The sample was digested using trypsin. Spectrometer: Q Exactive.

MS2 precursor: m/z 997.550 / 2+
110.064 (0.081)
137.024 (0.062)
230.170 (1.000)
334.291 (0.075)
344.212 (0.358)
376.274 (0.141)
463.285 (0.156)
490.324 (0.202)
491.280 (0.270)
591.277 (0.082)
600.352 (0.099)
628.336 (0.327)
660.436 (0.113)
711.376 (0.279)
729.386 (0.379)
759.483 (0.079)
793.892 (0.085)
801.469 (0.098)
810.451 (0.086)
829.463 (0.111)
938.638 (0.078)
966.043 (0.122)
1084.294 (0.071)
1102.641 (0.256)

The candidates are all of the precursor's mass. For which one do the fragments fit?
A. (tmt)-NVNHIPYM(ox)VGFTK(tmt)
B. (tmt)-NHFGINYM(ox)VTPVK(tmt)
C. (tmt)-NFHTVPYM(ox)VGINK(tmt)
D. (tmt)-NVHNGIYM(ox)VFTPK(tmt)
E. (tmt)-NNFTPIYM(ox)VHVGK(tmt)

Answer: C

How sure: 99%
Peaks accounted for: 230.17: whole tag, 344.21: b1, 376.27: y1, 463.29: a2, 490.32: y2, 491.28: b2, 600.35: a3, 628.34: b3, 660.44: y4, 711.38: b4-H2O, 729.39: b4, 759.48: y5, 810.45: b5-H2O, 1102.64: y8-CH4SO